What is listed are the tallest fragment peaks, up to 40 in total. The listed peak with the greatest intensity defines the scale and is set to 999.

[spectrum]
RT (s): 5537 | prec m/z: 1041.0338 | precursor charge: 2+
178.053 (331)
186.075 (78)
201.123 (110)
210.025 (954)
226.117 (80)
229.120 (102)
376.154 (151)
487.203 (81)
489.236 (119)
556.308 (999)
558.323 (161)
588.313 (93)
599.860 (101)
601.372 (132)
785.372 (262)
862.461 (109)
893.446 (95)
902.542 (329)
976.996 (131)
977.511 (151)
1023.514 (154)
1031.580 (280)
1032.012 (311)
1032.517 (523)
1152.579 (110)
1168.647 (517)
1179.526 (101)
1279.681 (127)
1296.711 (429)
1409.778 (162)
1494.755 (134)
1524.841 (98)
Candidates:
- DLEEANIQHESTLANLRK (near certain)
Mods: none; Formula: C87H145N27O32; Calculated monoisotopic mass: 2080.0549 Da; Error: -0.9 ppm; Matched intensity: 48%; Backbone bonds with an ion: 9 of 17; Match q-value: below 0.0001; Residues whose order the peaks leave open: D1-L2, A5-N6, S11-L13, A14-K18
Ions assigned:
601.372 y5+
902.542 y8+
1031.580 y9+
1168.647 y10+
1296.711 y11+
1409.778 y12+
862.461 y15++
229.120 b2+
487.203 b4+
785.372 b7+
1179.526 b10+
1279.681 y11-NH3+
201.123 a2+
1032.012 precursor-H2O++
1032.517 precursor-NH3++

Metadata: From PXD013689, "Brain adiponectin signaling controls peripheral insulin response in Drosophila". Organism(s): Drosophila melanogaster. Experimental condition: material: whole larvae lysate; extract: anti-Myc immunoprecipitation. Digested with trypsin. MS used: Q Exactive.